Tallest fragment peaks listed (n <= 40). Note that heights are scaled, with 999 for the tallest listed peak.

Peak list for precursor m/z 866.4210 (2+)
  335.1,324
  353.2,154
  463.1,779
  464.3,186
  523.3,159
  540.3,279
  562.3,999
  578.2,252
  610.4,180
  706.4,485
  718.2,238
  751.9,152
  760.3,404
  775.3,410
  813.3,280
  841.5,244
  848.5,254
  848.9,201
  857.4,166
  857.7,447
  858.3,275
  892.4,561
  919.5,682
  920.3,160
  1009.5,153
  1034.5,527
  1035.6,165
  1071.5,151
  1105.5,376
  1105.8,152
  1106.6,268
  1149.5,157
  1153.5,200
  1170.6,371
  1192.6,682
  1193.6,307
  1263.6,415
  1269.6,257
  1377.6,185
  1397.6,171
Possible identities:
1) LVAANASADGSGGVVQC[Carbamidomethyl]R (99%)
Precursor error: -5.5 ppm
Cleavages seen: 13 of 17
From protein: K Homology domain-containing protein (AB1Y20_003563, A0AB34J7B5)
Residues: 427-444
Species: Prymnesium parvum
Explained peaks: y2 (335.1), y3 (463.1), y3 M+1 (464.3), b6-NH3 (523.3), b6 (540.3), y4 (562.3), b7-NH3 (610.4), y6 (718.2), y16 2+ (760.3), y7 (775.3), b9 (813.3), parent-H2O 2+ (857.7), y9 (919.5), y9 M+1 (920.3), y10 (1034.5), y10 M+1 (1035.6), b13 (1071.5), y11 (1105.5), b14-NH3 (1153.5), b14 (1170.6), y12 (1192.6), y12 M+1 (1193.6), y13 (1263.6), b15 (1269.6), y14 (1377.6), b16 (1397.6)

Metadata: Sample: Prymnesium parvum. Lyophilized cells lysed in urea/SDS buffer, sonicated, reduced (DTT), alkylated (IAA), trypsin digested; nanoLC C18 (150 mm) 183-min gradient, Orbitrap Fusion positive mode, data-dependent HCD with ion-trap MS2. The sample: strain: 12B1; material: lyophilized cell pellet; extract: tryptic peptides (urea/SDS lysate). The peptides come from proteins digested with trypsin. Fragment spectra were generated by CID and measured on Orbitrap Fusion. MS2 resolution: low (0.5 m/z tolerance).